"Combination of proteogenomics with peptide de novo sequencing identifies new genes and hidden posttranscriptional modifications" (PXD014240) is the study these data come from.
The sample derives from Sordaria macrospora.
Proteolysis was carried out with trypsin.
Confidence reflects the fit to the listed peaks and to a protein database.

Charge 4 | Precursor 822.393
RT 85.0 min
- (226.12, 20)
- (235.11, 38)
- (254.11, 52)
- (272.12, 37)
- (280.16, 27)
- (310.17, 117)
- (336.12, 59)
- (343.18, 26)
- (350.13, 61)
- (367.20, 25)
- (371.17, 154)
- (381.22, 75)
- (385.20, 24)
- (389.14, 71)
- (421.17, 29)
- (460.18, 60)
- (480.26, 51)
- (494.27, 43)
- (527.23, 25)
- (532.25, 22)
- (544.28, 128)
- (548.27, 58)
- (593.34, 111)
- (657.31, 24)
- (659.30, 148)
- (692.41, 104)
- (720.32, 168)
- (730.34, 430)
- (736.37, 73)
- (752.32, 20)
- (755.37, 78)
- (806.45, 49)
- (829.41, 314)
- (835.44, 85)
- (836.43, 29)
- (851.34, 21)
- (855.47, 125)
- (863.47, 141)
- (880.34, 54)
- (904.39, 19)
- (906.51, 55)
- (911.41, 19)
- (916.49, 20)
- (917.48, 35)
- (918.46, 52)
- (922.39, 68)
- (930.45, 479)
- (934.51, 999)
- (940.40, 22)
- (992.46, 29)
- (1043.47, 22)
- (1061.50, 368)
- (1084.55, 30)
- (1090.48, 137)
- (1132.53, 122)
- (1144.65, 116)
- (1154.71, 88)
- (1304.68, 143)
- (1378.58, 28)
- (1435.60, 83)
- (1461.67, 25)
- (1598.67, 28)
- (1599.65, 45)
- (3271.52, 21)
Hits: {"VVSGHLVNGAPLC(cam)PSSLYGDMAMTVADYAYK": "99%"}
Chemical formula: C145H224N36O45S3
Matched intensity: 74%
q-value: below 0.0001
Neutral mass: 3285.543 Da
Peak identities:
b10: 934.51
y8: 930.45
y6: 730.34
y9: 1061.50
y7: 829.41
internal-PLC(cam): 371.17
y5: 659.30
b13: 1304.68
b9: 863.47
y4: 544.28
y10: 1132.53
y2: 310.17
b12: 1144.65
b6: 593.34
b7: 692.41
y3: 381.22
b15-17^2+: 736.37
internal-ADY: 350.13
internal-YGD: 336.12
internal-PSSLY: 548.27
a10: 906.51
internal-PSS-18: 254.11
b5: 480.26
b8: 806.45
internal-YA: 235.11
internal-PSS: 272.12
b10-17: 917.48
b17-17^2+: 836.43
internal-ADYA: 421.17
internal-PSSL: 385.20
b10-18: 916.49